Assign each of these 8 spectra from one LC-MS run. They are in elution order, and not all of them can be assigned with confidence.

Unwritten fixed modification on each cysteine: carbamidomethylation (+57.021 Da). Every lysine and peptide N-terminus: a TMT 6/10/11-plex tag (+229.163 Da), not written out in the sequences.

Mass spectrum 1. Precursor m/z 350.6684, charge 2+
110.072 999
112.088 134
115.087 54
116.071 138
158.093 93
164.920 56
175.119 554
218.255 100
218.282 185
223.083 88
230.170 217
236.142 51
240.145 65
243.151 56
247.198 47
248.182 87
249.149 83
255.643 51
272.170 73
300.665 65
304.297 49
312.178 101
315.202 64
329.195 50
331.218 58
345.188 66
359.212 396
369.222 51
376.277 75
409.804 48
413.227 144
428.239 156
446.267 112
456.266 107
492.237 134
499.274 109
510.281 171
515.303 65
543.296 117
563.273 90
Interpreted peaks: none made
Rank 1: unidentified

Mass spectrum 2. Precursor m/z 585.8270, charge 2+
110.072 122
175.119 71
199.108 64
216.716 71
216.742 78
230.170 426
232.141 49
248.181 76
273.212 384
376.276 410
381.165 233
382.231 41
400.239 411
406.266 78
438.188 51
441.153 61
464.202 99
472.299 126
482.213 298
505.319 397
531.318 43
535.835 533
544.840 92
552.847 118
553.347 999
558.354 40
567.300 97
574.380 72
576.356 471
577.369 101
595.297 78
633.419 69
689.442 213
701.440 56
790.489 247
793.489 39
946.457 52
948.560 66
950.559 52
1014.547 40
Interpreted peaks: none made
Rank 1: no reliable match

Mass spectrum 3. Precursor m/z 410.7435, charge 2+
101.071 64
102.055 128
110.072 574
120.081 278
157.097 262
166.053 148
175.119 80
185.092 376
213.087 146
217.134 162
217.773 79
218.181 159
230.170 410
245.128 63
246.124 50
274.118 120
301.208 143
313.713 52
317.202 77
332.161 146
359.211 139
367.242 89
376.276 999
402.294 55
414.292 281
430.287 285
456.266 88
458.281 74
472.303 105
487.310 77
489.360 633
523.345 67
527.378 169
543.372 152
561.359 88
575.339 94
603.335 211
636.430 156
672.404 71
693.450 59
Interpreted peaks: none made
Rank 1: unassigned

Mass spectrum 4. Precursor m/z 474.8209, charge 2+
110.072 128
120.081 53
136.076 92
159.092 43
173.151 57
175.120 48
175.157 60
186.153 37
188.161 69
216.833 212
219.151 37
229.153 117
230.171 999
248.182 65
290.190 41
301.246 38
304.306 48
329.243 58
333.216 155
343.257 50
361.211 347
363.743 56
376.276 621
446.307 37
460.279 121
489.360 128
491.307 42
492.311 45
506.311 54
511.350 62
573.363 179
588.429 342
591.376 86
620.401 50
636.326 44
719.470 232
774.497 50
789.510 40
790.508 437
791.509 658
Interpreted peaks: none made
Rank 1: unknown

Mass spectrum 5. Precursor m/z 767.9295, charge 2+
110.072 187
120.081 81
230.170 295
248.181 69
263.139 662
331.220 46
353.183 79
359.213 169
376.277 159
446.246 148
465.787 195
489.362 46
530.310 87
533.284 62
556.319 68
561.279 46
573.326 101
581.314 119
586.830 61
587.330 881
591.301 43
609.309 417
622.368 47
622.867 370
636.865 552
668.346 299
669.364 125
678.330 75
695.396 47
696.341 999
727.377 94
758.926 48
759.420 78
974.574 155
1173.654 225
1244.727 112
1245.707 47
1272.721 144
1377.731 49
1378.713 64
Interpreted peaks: none made
Rank 1: unknown

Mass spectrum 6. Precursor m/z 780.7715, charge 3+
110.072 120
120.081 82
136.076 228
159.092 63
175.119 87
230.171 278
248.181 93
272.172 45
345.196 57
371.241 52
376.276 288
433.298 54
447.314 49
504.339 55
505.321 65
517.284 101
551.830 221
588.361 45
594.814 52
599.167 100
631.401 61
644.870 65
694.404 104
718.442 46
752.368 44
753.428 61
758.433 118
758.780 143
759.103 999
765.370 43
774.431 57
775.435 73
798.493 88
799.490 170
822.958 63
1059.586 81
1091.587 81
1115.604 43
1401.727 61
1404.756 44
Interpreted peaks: none made
Rank 1: no reliable match

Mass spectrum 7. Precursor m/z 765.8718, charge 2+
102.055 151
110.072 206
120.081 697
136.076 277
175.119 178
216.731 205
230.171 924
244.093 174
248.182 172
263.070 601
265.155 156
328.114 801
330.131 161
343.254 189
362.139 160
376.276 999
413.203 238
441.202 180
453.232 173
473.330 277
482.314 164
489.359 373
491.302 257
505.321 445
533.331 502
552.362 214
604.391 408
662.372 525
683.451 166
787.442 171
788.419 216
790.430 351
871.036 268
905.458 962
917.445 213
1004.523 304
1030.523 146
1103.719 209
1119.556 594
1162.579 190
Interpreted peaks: none made
Rank 1: no peptide assigned

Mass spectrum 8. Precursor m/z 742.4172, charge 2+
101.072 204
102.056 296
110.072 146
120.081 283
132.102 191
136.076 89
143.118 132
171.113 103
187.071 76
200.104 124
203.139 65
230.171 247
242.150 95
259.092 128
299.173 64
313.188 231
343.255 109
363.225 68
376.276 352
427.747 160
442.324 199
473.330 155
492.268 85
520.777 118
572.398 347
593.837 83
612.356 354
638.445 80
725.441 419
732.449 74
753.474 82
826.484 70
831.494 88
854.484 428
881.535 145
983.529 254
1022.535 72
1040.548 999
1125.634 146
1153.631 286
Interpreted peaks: none made
Rank 1: no reliable match

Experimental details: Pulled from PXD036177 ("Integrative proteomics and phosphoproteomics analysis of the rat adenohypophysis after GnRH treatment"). The origin of the sample is Rattus norvegicus. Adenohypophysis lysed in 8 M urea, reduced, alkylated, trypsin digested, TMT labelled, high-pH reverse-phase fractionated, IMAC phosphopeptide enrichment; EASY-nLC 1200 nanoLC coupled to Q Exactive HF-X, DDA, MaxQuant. Sample details: material: adenohypophysis; multiplexed conditions: negative control and GnRH (gonadorelin) treated. The digesting enzyme was trypsin. Precursor fragmentation: HCD.